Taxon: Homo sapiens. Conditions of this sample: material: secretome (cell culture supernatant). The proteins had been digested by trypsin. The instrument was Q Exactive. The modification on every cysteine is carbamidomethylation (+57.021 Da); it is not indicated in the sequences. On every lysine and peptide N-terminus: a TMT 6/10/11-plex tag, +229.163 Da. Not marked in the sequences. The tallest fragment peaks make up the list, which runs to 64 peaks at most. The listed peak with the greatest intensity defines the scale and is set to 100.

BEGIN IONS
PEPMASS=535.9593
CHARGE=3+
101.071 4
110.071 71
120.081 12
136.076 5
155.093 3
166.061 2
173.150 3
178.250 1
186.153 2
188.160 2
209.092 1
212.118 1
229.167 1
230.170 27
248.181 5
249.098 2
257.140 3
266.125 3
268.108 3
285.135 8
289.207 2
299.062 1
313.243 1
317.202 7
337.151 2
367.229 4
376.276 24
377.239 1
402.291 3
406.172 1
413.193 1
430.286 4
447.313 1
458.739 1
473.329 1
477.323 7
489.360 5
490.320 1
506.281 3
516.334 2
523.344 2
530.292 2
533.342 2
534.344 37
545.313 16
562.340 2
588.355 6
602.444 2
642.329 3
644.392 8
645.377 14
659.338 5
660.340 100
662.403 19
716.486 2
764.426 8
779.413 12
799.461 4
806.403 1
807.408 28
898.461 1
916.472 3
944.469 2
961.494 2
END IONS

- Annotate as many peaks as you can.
  376.276 is y1 +K, 477.323 is y2 +T, 534.344 is y3 +G, 662.403 is y4 +Q, 799.461 is y5 +H, 317.202 is b1 +S, 430.286 is b2 +I, 545.313 is b3 +D, 660.340 is b4 +D, 807.408 is b5 +F, 944.469 is b6 +H, 516.334 is y3-H2O, 644.392 is y4-H2O, 645.377 is y4-NH3, 642.329 is b4-H2O, 289.207 is a1, 402.291 is a2, 779.413 is a5, 916.472 is a6, 257.140 is int. FH-CO, 266.125 is int. HQ, 285.135 is int. FH, 413.193 is int. FHQ, 101.071 is immonium Q, 110.071 is immonium H, 120.081 is immonium F, 230.170 is tag ion

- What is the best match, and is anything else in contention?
  SIDDFHQGTK
How sure: very high

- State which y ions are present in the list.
  y1, y2, y3, y4 and y5.

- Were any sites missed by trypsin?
  No missed sites.

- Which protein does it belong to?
  Dihydropyrimidinase (DPYS, Q14117), residues 79 to 88.

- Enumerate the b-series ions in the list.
  b1, b2, b3, b4, b5 and b6.